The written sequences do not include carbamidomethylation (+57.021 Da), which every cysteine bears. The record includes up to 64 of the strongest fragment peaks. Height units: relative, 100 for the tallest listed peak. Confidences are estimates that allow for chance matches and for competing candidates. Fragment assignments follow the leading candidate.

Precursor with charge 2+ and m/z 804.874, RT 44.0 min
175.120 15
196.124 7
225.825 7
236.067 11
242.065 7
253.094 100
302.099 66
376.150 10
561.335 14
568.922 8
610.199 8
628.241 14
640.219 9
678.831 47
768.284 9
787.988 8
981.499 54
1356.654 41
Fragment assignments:
y1+: 175.120
y5+: 561.335
y12+: 1356.654
y12++: 678.831
b2+: 253.094
b5+: 628.241
int. PYD: 376.150
Proposed sequence: DHPYDPAHDSVLSR (prob. 90%)
Mods: none
Chemical formula: C69H101N21O24
Intensity explained: 55%
Backbone bonds with an ion: 4 of 13
Source protein: V-type proton ATPase subunit F (VHA-F, Q9ZQX4)
Protein's organism: Arabidopsis thaliana
Precursor neutral mass: 1607.733 Da
Stretches of unproven order: D1-H2, P3-D5, P6-D9, S10-S13

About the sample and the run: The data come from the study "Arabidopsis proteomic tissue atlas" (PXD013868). Sampled organism(s): Arabidopsis thaliana. The sample: strain: Columbia-0; genotype: wild type. The protease used was trypsin. MS instrument: Q Exactive HF | fragmentation: HCD.